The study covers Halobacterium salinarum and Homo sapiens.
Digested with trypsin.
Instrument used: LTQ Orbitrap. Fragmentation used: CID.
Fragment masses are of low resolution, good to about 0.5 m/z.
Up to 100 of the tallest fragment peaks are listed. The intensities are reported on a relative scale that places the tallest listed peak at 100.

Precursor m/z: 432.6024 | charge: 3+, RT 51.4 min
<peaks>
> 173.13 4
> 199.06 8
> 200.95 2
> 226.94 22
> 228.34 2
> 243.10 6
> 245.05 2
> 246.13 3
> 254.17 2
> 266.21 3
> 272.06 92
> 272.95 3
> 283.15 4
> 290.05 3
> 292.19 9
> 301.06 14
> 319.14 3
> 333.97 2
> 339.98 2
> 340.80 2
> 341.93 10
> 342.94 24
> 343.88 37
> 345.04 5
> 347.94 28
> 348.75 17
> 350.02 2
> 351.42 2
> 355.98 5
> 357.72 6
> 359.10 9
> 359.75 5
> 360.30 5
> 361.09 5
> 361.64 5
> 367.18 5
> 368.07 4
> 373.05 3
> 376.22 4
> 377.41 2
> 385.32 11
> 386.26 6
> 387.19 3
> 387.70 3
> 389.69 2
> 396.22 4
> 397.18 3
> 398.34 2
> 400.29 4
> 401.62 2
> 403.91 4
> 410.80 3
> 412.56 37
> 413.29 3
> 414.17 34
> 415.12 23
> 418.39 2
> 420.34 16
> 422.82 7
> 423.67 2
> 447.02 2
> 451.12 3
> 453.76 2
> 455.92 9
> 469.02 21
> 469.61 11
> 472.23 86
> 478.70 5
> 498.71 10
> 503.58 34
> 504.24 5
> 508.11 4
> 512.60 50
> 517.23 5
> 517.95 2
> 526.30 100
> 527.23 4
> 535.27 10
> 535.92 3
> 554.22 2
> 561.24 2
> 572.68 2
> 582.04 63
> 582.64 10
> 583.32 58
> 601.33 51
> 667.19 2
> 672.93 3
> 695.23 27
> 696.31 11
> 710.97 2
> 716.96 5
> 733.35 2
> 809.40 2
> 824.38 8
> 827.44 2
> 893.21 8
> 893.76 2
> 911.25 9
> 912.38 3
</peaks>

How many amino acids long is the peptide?
A total of 11 residues.

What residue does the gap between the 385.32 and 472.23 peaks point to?
Observed 86.91, residue mass 87.03, matched to serine (S).

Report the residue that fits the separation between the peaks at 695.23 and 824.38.
Here the gap is 129.15, a match for glutamate (E) with its residue mass of 129.04.

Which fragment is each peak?
a2 at 199.06, b2 at 226.94, y2 at 272.06, y5-H2O²⁺ or b5²⁺ at 292.19, y5²⁺ at 301.06, y6²⁺ at 357.72, y3 at 385.32, b7²⁺ at 412.56, y7²⁺ at 414.17, y4 at 472.23, y8²⁺ at 478.70, b9²⁺ at 512.60, y9²⁺ at 535.27, y5 at 601.33, b6 at 695.23, b6 isotope at 696.31, b7 at 824.38, y7 at 827.44

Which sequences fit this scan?
ILLEILESIPR, probability 99%

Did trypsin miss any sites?
Count: 0.